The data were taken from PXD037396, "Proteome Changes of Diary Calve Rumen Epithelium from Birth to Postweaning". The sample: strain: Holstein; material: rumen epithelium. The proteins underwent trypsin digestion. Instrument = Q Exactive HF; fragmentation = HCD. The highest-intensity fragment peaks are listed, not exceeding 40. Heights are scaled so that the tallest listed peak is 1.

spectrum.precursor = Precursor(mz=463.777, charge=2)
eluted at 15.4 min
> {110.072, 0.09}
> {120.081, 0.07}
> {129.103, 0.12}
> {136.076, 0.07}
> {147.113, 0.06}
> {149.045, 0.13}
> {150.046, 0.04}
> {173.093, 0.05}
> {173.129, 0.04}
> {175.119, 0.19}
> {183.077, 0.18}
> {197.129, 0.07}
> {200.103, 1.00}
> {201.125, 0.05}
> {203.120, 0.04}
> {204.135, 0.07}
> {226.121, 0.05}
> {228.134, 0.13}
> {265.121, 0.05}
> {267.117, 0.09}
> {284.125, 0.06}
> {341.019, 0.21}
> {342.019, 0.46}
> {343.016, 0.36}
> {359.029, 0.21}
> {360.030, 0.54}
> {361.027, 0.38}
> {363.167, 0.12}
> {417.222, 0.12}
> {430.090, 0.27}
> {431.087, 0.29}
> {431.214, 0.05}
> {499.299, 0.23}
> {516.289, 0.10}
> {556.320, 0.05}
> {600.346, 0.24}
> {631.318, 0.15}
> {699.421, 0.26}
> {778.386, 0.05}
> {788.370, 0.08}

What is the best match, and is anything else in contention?
AGVVTPQVR
ID confidence: 0.99

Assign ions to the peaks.
175.119 = y1, 228.134 = b3, 499.299 = y4, 600.346 = y5, 699.421 = y6
Probable second peptide in the scan: M(+15.99)FDVGGQR [z=2] - 417.222 = y4, 516.289 = y5, 631.318 = y6, 778.386 = y7